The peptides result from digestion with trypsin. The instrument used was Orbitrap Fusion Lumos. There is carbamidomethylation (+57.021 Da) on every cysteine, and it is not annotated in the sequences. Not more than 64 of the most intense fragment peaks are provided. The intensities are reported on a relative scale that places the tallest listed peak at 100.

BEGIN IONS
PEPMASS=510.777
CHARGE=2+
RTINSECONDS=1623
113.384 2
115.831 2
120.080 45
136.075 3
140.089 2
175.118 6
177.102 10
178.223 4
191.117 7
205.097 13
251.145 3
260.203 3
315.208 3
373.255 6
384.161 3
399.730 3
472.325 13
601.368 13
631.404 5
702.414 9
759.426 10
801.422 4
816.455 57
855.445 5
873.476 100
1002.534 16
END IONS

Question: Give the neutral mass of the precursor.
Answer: 1019.539 Da, i.e. (m/z − 1.00728) × 2.

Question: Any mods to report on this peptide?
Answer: No modification to report.

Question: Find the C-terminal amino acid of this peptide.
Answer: That is arginine (R).

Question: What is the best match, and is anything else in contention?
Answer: FGNTVDLVR
Reliability: confident

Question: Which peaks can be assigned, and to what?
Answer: 873.476 y8; 816.455 y7; 120.080 imm(F); 601.368 y5; 205.097 b2; 177.102 a2; 702.414 y6; 175.118 y1; 399.730 y7-H2O++

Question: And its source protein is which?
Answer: MIP25022p1 (St2, Q9VHH0), residues 115 to 123.

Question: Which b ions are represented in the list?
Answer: b2.